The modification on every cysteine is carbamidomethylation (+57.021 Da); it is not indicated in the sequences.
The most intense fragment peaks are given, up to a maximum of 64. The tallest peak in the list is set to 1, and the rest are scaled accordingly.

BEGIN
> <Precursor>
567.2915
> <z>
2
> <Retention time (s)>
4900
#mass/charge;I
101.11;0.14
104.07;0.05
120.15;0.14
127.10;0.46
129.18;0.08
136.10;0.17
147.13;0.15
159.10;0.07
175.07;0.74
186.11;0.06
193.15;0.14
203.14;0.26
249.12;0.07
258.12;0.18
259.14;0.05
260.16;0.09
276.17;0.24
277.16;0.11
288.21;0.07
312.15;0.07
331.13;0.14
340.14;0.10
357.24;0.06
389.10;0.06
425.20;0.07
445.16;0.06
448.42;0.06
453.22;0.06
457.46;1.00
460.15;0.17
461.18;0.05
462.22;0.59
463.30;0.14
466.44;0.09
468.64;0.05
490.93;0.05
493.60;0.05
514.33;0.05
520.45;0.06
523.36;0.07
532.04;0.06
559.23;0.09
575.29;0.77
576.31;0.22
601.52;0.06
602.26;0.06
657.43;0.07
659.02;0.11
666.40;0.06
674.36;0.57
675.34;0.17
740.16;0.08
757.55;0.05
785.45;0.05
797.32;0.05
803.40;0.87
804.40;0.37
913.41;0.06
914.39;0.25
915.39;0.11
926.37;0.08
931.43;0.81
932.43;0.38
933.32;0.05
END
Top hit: AMQEVLWTR
Confidence in the match: secure, 99%
Other contenders: n/a
Formula: C50H80N14O14S; Calculated mass: 1132.5699 Da; Precursor mass error: -1.3 ppm; Intensity explained: 65%; Protein match: SPOC domain-containing protein 1 (Spocd1, B1ASB6); Precursor neutral mass: 1132.568 Da; Stretches of unproven order: A1-M2, T8-R9
Annotated peaks:
104.07: immonium M
159.10: immonium W
175.07: y1 or a2
203.14: b2
258.12: y2-H2O
276.17: y2
288.21: y4++
331.13: b3
445.16: y3-NH3
460.15: b4
461.18: b4 13C
462.22: y3
463.30: y3 13C
466.44: y7++
559.23: b5
575.29: y4
576.31: y4 13C
657.43: y5-NH3
674.36: y5
675.34: y5 13C
785.45: y6-H2O
803.40: y6
804.40: y6 13C
913.41: y7-H2O
914.39: y7-NH3
915.39: y7-NH3 13C
931.43: y7
932.43: y7 13C

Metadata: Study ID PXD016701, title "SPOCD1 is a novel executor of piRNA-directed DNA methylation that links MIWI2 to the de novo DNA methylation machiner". Source species: Mus musculus. Proteolysis: trypsin. Instrument: Orbitrap Fusion Lumos; fragmentation: HCD. Low-resolution MS/MS; allow 0.5 m/z on fragment masses.